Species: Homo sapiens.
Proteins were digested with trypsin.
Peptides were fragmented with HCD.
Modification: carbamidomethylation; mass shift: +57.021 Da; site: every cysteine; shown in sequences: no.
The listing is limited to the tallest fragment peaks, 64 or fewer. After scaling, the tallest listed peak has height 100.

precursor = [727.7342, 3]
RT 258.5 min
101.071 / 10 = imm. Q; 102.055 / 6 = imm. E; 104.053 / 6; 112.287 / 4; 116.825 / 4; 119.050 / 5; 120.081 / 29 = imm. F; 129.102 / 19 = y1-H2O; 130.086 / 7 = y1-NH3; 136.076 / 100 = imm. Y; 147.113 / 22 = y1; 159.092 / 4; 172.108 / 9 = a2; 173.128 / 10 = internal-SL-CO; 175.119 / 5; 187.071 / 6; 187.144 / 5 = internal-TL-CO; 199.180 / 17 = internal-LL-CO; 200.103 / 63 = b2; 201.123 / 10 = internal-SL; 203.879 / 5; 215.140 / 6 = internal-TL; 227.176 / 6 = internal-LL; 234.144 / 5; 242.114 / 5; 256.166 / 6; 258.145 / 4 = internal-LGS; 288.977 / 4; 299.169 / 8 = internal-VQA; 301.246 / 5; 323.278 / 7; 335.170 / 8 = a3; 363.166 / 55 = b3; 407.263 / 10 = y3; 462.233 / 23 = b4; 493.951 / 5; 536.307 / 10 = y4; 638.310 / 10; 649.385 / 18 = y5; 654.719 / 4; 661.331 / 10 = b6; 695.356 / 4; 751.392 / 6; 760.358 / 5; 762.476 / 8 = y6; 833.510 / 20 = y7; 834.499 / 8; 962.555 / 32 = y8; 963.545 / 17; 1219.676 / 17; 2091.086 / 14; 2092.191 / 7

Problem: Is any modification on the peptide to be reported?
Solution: Yes. To be listed: carbamylation on the N-terminus.

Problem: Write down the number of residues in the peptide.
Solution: Its length is 20 residues.

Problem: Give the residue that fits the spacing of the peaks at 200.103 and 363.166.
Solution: Here the gap is 163.063, a match for tyrosine (Y) with its residue mass of 163.063.

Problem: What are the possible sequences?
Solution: [Carbamyl]-GVYVQASTLGSLEALLEFLK
Conf.: very high, 99%

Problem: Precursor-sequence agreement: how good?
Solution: Calculation gives m/z 727.7316, hence an error of +3.6 ppm.

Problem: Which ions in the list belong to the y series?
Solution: y1, y3, y4, y5, y6, y7 and y8.

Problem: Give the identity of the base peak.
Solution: At m/z 136.076 the ion is imm. Y, which denotes the immonium ion of tyrosine.

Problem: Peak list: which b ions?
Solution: b2, b3, b4 and b6.